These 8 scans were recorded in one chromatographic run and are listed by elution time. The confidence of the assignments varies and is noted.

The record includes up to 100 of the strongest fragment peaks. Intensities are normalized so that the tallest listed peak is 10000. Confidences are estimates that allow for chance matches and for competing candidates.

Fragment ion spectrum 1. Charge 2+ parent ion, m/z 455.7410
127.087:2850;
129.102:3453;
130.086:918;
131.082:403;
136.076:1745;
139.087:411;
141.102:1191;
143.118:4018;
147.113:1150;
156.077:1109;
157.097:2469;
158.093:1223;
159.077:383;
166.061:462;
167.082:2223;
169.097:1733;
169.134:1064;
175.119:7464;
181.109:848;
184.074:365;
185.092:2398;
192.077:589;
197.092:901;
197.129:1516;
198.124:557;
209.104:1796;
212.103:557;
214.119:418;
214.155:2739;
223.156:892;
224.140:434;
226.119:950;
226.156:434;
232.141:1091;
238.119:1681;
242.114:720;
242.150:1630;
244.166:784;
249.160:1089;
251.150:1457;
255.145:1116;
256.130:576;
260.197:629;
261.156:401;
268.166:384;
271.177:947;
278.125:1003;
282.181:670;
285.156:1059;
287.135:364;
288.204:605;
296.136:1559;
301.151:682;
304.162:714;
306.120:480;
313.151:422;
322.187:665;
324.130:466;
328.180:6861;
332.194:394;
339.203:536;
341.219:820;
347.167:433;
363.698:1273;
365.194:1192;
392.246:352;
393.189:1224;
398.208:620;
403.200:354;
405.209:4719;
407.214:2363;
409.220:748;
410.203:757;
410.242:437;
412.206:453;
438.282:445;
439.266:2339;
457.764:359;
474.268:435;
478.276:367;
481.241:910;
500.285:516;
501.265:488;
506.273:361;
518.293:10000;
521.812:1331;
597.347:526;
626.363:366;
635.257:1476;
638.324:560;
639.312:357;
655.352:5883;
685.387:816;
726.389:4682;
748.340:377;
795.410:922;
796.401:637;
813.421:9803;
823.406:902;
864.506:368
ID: PSAHLTER (almost certain)
Identified fragments: internal SA-CO (131.082), a2 (157.097), y1-NH3 (158.093), internal SA (159.077), b2-H2O (167.082), y1 (175.119), internal AH-CO (181.109), b2 (185.092), internal AH (209.104), internal HL-CO (223.156), b3-H2O (238.119), internal HL (251.150), b3 (256.130), internal SAH-H2O (278.125), y2-NH3 (287.135), internal SAH (296.136), y2 (304.162), internal AHL (322.187), y5^2 (328.180), y6^2 (363.698), a4 (365.194), b4 (393.189), y7-H2O^2 (398.208), y3 (405.209), y7^2 (407.214), internal SAHL (409.220), a5 (478.276), internal HLTE (481.241), y4-H2O (500.285), y4-NH3 (501.265), b5 (506.273), y4 (518.293), y5-NH3 (638.324), y5 (655.352), y6 (726.389), y7-H2O (795.410), y7-NH3 (796.401), y7 (813.421)

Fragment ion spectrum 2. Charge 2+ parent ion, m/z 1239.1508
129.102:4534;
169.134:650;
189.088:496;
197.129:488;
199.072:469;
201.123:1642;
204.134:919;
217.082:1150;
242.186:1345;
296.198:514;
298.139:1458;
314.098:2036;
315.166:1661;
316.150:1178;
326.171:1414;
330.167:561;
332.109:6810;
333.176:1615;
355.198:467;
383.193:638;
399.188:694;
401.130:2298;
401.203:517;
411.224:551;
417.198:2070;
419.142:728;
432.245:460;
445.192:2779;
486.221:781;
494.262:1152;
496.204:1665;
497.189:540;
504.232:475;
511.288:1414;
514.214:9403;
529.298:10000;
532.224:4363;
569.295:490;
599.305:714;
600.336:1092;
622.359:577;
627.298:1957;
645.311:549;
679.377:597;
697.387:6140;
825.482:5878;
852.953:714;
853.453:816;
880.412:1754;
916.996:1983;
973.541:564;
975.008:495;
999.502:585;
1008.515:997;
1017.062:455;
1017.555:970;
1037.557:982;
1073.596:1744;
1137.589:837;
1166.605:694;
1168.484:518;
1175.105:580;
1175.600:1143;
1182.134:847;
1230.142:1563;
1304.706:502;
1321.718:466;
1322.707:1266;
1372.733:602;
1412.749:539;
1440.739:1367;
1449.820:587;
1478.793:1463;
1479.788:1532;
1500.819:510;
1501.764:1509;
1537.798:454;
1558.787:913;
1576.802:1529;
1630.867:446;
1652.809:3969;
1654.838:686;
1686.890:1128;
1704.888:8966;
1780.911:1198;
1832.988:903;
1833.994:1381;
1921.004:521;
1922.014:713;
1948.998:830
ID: DTDISIKPEGVREPDKPAPVEGK (almost certain)
Identified fragments: y1-H2O (129.102), internal PV-CO (169.134), a2 (189.088), internal PV (197.129), b2-H2O (199.072), internal IS (201.123), y2 (204.134), b2 (217.082), internal IK (242.186), b3-H2O (314.098), y3-H2O (315.166), y3-NH3 (316.150), internal PVE (326.171), internal TDI (330.167), b3 (332.109), y3 (333.176), internal KPE (355.198), internal PEGV (383.193), a4 (417.198), y4 (432.245), b4 (445.192), internal PAPVE (494.262), a5 (504.232), y5-H2O (511.288), b5-H2O (514.214), y5 (529.298), b5 (532.224), b11-H2O^2 (569.295), y6 (600.336), b6-H2O (627.298), b6 (645.311), y7-H2O (679.377), y7 (697.387), y8 (825.482), y16^2 (852.953), y16^2 13C (853.453), y17^2 (916.996), y18^2 (973.541), b18^2 (975.008), b9 (999.502), y19^2 (1017.062), y19^2 13C (1017.555), y10 (1037.557), y20^2 (1073.596), b21^2 (1137.589), y11 (1166.605), prec-H2O^2 (1230.142), y12-H2O (1304.706), y12 (1322.707), b13 (1440.739), y14 (1478.793), y14 13C (1479.788), b14 (1537.798), b15 (1652.809), y16-H2O (1686.890), y16 (1704.888), b16 (1780.911), y17 (1832.988), y17 13C (1833.994), a18 (1921.004), a18 13C (1922.014), b18 (1948.998)

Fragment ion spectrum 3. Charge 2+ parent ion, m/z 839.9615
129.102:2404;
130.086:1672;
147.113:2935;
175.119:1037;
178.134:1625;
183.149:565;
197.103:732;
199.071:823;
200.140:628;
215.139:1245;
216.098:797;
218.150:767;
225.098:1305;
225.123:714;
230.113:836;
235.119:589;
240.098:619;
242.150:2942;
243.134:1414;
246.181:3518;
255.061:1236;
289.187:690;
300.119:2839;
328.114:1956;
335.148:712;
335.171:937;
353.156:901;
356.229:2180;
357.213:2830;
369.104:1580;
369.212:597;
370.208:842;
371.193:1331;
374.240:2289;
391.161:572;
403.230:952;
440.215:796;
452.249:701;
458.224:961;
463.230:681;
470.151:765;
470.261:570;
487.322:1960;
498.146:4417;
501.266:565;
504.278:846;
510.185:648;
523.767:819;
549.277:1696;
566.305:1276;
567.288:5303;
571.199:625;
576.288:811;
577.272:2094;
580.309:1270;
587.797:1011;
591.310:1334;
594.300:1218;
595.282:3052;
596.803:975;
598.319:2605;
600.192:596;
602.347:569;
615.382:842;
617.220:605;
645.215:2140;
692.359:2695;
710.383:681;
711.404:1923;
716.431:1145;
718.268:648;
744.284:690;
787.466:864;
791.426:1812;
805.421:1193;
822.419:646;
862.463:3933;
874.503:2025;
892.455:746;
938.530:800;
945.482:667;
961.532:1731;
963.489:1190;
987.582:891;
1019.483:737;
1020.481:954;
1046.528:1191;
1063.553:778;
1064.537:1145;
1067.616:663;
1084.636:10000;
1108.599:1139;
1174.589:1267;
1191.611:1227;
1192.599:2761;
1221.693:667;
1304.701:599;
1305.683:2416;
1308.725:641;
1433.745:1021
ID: LQ[Deamidated]QSHPLSATQIQVK (about even); alternatively LQQ[Deamidated]SHPLSATQIQVK (about even)
Identified fragments (first sequence): y1-H2O (129.102), y1-NH3 (130.086), y1 (147.113), internal SH-CO (197.103), a2 (215.139), internal QS (216.098), internal SH (225.098), b2-H2O (225.123), internal TQ (230.113), internal HP (235.119), internal QI (242.150), b2 (243.134), y2 (246.181), internal QSH-H2O (335.148), internal QSH (353.156), y3-H2O (356.229), y3-NH3 (357.213), internal PLSA (369.212), internal QIQ (370.208), b3 (371.193), y3 (374.240), b4-H2O (440.215), b4 (458.224), internal PLSAT (470.261), y4 (487.322), b10-H2O^2 (523.767), a5 (567.288), b5-H2O (577.272), b11-H2O^2 (587.797), b5 (595.282), b11^2 (596.803), internal PLSATQ (598.319), y11-H2O^2 (602.347), y5 (615.382), y13-NH3^2 (710.383), y6 (716.431), y7 (787.466), b7 (805.421), y8 (874.503), b8 (892.455), b9-H2O (945.482), b9 (963.489), y9 (987.582), b10-H2O (1046.528), b10 (1064.537), y10-NH3 (1067.616), y10 (1084.636), b11-H2O (1174.589), b11 (1192.599), y11 (1221.693), b12 (1305.683), y12 (1308.725), b13 (1433.745)

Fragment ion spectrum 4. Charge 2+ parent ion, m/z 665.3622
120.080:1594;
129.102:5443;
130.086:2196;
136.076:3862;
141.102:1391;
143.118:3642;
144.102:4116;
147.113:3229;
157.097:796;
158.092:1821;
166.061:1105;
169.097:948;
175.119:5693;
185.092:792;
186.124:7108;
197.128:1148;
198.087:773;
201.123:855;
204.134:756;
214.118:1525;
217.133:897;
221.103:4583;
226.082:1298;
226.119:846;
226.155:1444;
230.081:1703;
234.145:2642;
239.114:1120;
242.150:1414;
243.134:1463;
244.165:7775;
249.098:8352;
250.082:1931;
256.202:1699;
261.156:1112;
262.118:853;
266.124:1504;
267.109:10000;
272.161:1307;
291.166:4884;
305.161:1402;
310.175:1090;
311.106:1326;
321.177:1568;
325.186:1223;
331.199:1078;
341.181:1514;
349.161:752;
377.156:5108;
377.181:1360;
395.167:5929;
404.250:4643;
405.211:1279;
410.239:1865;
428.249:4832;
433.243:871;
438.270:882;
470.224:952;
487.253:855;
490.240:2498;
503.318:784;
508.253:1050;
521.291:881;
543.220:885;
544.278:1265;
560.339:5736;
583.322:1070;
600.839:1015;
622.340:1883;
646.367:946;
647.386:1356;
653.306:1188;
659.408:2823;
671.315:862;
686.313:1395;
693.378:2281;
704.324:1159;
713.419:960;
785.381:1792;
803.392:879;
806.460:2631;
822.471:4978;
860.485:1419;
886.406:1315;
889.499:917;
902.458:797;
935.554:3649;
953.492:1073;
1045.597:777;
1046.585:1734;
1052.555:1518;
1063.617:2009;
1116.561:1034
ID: Q[Deamidated]HQLYVGVLGSK (almost certain)
Identified fragments: y1-H2O (129.102), y1-NH3 (130.086), Imm-Y (136.076), y1 (147.113), internal VG (157.097), y2 (234.145), a2 (239.114), internal QL (242.150), b2-H2O (249.098), b2-NH3 (250.082), internal HQ (266.124), b2 (267.109), y6-NH3^2 (272.161), y3 (291.166), b3-H2O (377.156), b6-NH3^2 (377.181), b3 (395.167), y4 (404.250), internal QLY (405.211), internal LYVG (433.243), b4-H2O (490.240), y5 (503.318), b4 (508.253), y6 (560.339), y11^2 (600.839), b5-H2O (653.306), y7 (659.408), b5 (671.315), y8 (822.471), y9 (935.554), y10-H2O (1045.597), y10-NH3 (1046.585), y10 (1063.617)

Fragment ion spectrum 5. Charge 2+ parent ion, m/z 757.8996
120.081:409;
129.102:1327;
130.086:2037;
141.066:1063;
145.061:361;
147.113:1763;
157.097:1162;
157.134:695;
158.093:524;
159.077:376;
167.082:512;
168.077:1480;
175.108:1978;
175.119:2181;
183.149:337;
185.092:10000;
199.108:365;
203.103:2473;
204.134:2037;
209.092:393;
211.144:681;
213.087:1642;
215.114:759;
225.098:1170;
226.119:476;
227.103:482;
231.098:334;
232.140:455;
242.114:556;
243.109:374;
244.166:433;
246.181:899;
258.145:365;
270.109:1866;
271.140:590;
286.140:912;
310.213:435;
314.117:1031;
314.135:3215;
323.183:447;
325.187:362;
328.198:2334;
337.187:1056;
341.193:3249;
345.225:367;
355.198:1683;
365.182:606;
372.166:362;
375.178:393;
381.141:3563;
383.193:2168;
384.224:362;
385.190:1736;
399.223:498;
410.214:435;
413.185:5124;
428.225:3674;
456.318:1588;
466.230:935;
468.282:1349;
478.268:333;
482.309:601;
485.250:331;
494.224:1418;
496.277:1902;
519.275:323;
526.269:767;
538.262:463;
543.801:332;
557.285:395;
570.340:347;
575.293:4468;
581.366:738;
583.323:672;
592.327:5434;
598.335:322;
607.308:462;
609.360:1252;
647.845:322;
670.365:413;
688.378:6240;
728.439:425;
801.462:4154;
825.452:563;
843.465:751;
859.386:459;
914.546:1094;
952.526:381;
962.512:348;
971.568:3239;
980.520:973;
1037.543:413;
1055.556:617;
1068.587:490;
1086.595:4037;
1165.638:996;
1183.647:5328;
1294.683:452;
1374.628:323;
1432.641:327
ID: TTEPN[Deamidated]GLILFSHGK (almost certain)
Identified fragments: Imm-F (120.081), y1-H2O (129.102), y1-NH3 (130.086), y1 (147.113), a2 (175.108), b2-H2O (185.092), internal EP-CO (199.108), b2 (203.103), y2 (204.134), internal EP-H2O (209.092), internal PN[Deamidated] (213.087), internal SH (225.098), internal EP (227.103), internal TE (231.098), internal PN[Deamidated]G (270.109), internal N[Deamidated]GL (286.140), b3-H2O (314.135), y3-H2O (323.183), y3 (341.193), internal FSH (372.166), internal PN[Deamidated]GL (383.193), internal N[Deamidated]GLI (399.223), y4-H2O (410.214), y4 (428.225), internal LFSH (485.250), internal PN[Deamidated]GLI (496.277), y10^2 (543.801), y5-H2O (557.285), y5 (575.293), y11-H2O^2 (583.323), y11^2 (592.327), internal PN[Deamidated]GLIL (609.360), y12-H2O^2 (647.845), y6-H2O (670.365), y6 (688.378), y7 (801.462), y8 (914.546), y9 (971.568), y10-H2O (1068.587), y10 (1086.595), y11-H2O (1165.638), y11 (1183.647), y12-H2O (1294.683)

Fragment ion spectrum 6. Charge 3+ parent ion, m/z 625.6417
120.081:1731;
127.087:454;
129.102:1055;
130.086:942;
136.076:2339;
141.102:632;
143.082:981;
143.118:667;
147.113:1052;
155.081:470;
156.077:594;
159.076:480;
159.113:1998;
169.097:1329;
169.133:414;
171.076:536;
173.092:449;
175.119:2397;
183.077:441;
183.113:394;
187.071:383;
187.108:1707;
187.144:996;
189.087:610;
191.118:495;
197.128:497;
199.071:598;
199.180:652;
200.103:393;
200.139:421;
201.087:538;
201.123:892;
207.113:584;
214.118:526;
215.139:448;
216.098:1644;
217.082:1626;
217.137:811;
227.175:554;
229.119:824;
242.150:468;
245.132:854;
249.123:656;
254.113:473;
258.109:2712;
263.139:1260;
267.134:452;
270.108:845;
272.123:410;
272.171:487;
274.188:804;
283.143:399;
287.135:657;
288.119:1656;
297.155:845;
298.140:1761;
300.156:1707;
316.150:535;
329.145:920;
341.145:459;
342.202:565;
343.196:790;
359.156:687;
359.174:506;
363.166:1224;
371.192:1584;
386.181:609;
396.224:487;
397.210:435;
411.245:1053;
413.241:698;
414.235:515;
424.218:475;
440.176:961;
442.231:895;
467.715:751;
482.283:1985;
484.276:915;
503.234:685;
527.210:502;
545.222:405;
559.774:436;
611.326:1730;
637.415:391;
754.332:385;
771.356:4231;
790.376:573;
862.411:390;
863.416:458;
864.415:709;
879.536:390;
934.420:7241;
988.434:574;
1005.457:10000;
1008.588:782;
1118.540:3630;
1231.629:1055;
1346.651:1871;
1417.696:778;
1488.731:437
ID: VSQ[Deamidated]AAADLLAYC[Carbamidomethyl]EAHVR (highly likely)
Identified fragments: Imm-Y (136.076), internal AA (143.082), internal AD-CO (159.076), a2 (159.113), b2-H2O (169.097), internal Q[Deamidated]A-CO (173.092), y1 (175.119), internal AD (187.071), b2 (187.108), internal SQ[Deamidated]-CO (189.087), internal SQ[Deamidated]-H2O (199.071), internal LL-CO (199.180), internal Q[Deamidated]A (201.087), internal DL-CO (201.123), internal AAA (214.118), internal SQ[Deamidated] (217.082), internal LL (227.175), internal DL (229.119), internal AAD (258.109), internal SQ[Deamidated]A-H2O (270.108), internal Q[Deamidated]AA (272.123), y2 (274.188), internal SQ[Deamidated]A (288.119), b3-H2O (298.140), internal ADL (300.156), b3 (316.150), internal AAAD (329.145), internal DLL (342.202), internal SQ[Deamidated]AA (359.156), internal AADL (371.192), y6^2 (386.181), y3 (411.245), internal ADLL (413.241), y7^2 (467.715), y4 (482.283), y8^2 (503.234), y9^2 (559.774), y5 (611.326), y6-NH3 (754.332), y6 (771.356), y7 (934.420), y8-NH3 (988.434), y8 (1005.457), y9 (1118.540), y10 (1231.629), y11 (1346.651), y12 (1417.696), y13 (1488.731)

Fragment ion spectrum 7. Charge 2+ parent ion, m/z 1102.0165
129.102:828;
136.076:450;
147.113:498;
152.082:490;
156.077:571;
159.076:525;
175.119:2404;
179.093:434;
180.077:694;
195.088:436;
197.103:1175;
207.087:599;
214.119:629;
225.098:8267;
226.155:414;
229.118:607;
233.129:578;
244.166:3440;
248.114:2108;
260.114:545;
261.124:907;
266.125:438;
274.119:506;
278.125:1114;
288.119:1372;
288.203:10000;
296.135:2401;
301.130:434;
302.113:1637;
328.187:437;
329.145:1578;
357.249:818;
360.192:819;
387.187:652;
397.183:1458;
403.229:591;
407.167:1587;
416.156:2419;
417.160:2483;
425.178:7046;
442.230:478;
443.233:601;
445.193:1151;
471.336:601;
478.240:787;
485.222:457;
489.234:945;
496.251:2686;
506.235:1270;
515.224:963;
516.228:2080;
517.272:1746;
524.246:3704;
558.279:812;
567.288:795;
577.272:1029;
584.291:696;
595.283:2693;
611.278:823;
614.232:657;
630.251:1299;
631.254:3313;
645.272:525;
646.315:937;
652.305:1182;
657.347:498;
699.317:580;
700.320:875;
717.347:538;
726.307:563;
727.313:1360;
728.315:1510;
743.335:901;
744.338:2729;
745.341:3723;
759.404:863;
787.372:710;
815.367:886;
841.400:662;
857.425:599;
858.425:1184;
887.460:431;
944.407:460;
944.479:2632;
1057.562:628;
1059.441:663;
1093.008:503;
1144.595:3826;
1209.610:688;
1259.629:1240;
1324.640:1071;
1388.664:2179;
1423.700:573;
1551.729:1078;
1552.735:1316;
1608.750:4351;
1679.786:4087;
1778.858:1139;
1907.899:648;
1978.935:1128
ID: HSAEVAGYQ[Deamidated]DSIGQLENDLR (almost certain)
Identified fragments: Imm-Y (136.076), internal SA (159.076), y1 (175.119), a2 (197.103), b2-H2O (207.087), b2 (225.098), internal EV (229.118), b3-H2O (278.125), internal SAE (288.119), y2 (288.203), b3 (296.135), internal SAEV (387.187), a4 (397.183), y3 (403.229), b4-H2O (407.167), b4 (425.178), internal Q[Deamidated]DSI (445.193), a5 (496.251), b5-H2O (506.235), y4 (517.272), b5 (524.246), a6 (567.288), b6-H2O (577.272), b6 (595.283), y5 (646.315), b7 (652.305), y6 (759.404), a8 (787.372), b8 (815.367), y7 (887.460), b9 (944.407), y8 (944.479), y9 (1057.562), b10 (1059.441), prec-H2O^2 (1093.008), y10 (1144.595), y11 (1259.629), y12 (1388.664), y13 (1551.729), y13 13C (1552.735), y14 (1608.750), y15 (1679.786), y16 (1778.858), y17 (1907.899), y18 (1978.935)

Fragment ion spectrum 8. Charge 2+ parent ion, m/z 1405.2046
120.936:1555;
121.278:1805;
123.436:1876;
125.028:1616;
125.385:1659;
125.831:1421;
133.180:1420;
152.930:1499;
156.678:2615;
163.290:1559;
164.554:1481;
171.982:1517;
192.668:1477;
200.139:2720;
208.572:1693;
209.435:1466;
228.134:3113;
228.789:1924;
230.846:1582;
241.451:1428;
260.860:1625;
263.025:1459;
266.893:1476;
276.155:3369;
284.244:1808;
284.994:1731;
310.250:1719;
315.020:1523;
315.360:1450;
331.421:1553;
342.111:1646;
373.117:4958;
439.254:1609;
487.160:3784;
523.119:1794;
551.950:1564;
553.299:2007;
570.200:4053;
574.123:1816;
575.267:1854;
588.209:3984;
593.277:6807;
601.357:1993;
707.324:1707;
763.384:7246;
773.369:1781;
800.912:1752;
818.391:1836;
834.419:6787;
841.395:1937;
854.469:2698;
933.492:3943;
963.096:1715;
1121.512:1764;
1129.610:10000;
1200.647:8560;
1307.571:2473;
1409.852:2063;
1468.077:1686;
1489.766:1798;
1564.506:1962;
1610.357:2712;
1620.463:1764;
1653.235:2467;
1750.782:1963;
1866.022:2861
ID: NLEPC[Carbamidomethyl]DNTPIIDNIAPVVAGISTEEK (highly likely)
Identified fragments: a2 (200.139), b2 (228.134), y2 (276.155), internal PC[Carbamidomethyl]D (373.117), internal PIID (439.254), internal PC[Carbamidomethyl]DN (487.160), internal PIIDN (553.299), y5-H2O (575.267), internal PC[Carbamidomethyl]DNT (588.209), y5 (593.277), y7 (763.384), y8 (834.419), y9 (933.492), y11 (1129.610), y12 (1200.647), y18 (1866.022)

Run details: In terms of species, the sample is from Homo sapiens. Recorded for this sample: clinical group: histologically normal; time: fetal; material: brain; extract: basic reversed-phase peptide fractionation; method: basic reversed-phase fractionation, LTQ Orbitrap Elite; fraction: 24. Peptides were produced with trypsin as the protease. Fragmentation: HCD.